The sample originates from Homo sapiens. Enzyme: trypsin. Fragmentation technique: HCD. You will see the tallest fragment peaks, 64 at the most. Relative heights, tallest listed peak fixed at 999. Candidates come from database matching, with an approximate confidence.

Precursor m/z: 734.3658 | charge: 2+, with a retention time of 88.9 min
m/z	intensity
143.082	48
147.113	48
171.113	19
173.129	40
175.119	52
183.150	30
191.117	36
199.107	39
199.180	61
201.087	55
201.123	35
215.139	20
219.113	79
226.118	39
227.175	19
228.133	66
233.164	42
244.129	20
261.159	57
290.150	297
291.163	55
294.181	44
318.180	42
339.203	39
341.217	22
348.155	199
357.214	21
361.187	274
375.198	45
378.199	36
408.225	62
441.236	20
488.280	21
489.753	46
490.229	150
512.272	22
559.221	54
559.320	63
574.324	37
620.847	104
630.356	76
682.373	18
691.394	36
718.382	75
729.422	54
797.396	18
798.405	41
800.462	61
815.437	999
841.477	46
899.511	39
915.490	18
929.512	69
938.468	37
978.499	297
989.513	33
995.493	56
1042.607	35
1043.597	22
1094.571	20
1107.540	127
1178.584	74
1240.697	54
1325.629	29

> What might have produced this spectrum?
[+43.0058]-VFAEYPGSSAQLR
Confidence: secure, 99%

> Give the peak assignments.
175.119 is y1 +R | 574.324 is y5 | 718.382 is y7 +GS | 815.437 is y8 +P | 408.225 is y8 2+ | 978.499 is y9 +Y | 489.753 is y9 2+ | 1107.540 is y10 +E | 1178.584 is y11 +A | 143.082 is b1 +[+43.0058]-V | 290.150 is b2 +F | 361.187 is b3 +A | 490.229 is b4 +E | 798.405 is y8-NH3 | 191.117 is int. FA-CO | 201.087 is int. AE | 219.113 is int. FA | 348.155 is int. FAE

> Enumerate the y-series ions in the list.
y1, y5, y7, y8, y9, y10 and y11.

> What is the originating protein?
HEAT repeat-containing protein 1 (HEATR1, Q9H583), residues 202 to 214.

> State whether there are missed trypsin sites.
None were missed.